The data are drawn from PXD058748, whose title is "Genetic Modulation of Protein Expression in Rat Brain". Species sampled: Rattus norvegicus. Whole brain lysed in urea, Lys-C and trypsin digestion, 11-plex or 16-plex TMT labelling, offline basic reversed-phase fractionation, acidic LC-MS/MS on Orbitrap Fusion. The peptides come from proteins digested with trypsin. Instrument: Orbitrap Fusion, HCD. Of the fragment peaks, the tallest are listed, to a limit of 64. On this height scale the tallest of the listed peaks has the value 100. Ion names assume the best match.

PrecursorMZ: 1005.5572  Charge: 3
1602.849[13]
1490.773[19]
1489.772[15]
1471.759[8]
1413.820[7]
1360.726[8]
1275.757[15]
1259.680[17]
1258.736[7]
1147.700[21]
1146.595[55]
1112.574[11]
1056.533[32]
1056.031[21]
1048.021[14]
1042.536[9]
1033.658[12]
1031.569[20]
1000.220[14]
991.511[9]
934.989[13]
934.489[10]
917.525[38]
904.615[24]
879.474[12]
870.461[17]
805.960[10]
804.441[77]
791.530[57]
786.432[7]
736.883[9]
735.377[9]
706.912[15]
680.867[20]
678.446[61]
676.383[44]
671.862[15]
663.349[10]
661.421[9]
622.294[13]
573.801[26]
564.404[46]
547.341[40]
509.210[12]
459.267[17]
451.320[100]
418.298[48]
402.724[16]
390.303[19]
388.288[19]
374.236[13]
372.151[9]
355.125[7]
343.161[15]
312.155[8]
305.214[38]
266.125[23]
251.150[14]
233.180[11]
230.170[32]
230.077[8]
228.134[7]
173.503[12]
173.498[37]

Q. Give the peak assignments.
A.
451.320	y1 +K(tmtpro)
564.404	y2 +L
678.446	y3 +N
791.530	y4 +L
904.615	y5 +I
1033.658	y6 +E
1147.700	y7 +N
1275.757	y8 +Q
706.912	y9++ +H
418.298	b1 +(tmtpro)-L
547.341	b2 +E
676.383	b3 +E
804.441	b4 +Q
917.525	b5 +L
1031.569	b6 +N
1146.595	b7 +D
1259.680	b8 +L
1360.726	b9 +T
1489.772	b10 +E
1602.849	b11 +L
870.461	b12++ +H
934.489	b13++ +Q
991.511	b14++ +N
1056.031	b15++ +E
1112.574	b16++ +I
661.421	y3-NH3
1258.736	y8-NH3
786.432	b4-H2O
1471.759	b10-H2O
390.303	a1
228.134	internal LN
230.077	internal ND
251.150	internal LH
266.125	internal HQ
343.161	internal LND
372.151	internal QNE
509.210	internal HQNE
305.214	tag ion
934.989	b13++ M+1
1056.533	b15++ M+1
1490.773	b10 M+1

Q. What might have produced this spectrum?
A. (tmtpro)-LEEQLNDLTELHQNEILNLK(tmtpro)
Est. probability: 0.99